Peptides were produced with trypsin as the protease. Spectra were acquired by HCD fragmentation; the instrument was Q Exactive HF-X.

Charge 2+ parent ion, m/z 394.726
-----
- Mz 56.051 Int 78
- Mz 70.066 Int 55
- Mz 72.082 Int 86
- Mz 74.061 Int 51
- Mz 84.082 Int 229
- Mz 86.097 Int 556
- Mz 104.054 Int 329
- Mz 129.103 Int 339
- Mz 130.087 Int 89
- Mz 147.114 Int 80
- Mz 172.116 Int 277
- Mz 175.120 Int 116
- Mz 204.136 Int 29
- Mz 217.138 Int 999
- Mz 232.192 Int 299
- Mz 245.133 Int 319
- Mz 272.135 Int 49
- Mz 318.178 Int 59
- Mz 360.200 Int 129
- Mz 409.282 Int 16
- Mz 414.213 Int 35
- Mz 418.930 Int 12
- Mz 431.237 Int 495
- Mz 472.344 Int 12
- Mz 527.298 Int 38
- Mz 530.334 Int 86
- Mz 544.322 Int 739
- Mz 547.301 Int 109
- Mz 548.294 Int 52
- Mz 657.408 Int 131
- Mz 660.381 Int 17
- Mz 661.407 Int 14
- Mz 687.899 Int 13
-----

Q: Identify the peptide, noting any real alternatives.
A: MLIAANR
ID confidence: confident
Runners-up: none close

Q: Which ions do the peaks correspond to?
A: imm L/I (86.097); imm M (104.054); y(1) (175.120); a(2) (217.138); b(2) (245.133); y(2)-NH3 (272.135); y(3) (360.200); y(4)-NH3 (414.213); y(4) (431.237); y(5)-NH3 (527.298); y(5) (544.322); y(6) (657.408)